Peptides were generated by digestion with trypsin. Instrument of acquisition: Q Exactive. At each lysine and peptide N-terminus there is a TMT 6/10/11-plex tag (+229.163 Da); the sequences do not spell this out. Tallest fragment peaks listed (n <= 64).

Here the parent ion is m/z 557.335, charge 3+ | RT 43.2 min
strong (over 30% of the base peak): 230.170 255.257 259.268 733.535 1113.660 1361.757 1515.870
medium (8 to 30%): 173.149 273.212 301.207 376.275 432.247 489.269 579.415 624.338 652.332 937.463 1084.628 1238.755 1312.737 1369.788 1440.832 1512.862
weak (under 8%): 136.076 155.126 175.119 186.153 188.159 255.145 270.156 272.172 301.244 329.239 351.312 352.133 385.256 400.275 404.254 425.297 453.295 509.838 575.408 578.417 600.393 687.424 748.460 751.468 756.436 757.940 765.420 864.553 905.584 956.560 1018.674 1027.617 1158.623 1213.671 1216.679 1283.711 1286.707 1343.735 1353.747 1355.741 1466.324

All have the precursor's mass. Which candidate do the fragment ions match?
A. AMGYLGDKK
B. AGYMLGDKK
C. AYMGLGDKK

Selected: A, AMGYLGDKK. In terms of matched b and y ions, the counts are 14 for A, 11 for B and 11 for C.

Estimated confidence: 99%
Fragment ions:
- 376.275: y1 +K
- 733.535: y2 +K
- 905.584: y4 +GD
- 453.295: y4^2+
- 1018.674: y5 +L
- 509.838: y5^2+
- 1238.755: y7 +GY
- 1369.788: y8 +M
- 301.207: b1 +A
- 432.247: b2 +M
- 489.269: b3 +G
- 652.332: b4 +Y
- 765.420: b5 +L
- 937.463: b7 +GD
- 273.212: a1
- 404.254: a2
- 624.338: a4
- 352.133: MGY internal
- 136.076: imm(Y)
- 230.170: intact tag